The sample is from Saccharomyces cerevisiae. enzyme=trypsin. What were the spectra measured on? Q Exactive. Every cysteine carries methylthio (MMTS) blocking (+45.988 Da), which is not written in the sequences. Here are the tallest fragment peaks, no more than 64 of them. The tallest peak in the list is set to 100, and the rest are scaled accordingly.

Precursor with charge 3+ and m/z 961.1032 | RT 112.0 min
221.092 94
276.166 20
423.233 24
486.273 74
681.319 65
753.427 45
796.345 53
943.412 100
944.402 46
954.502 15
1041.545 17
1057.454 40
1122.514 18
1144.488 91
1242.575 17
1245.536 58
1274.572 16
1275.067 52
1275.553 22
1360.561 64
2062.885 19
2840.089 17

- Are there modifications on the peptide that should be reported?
  Yes, oxidation on M14.

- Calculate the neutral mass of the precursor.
  The value is 2880.288 Da, the product of (m/z − 1.00728) and 3.

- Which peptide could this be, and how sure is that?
  GYIPPYKPAVSNSM[+15.9949]DTSNFDEEFTR
Probability: 99%
Other contenders: none found

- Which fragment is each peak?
  221.092 b2, 276.166 y2, 423.233 y3, 486.273 PPYK internal, 681.319 y5, 796.345 y6, 943.412 y7, 1057.454 y8, 1144.488 y9, 1242.575 y22-CH4SO^2, 1245.536 y10, 1274.572 y22^2, 1360.561 y11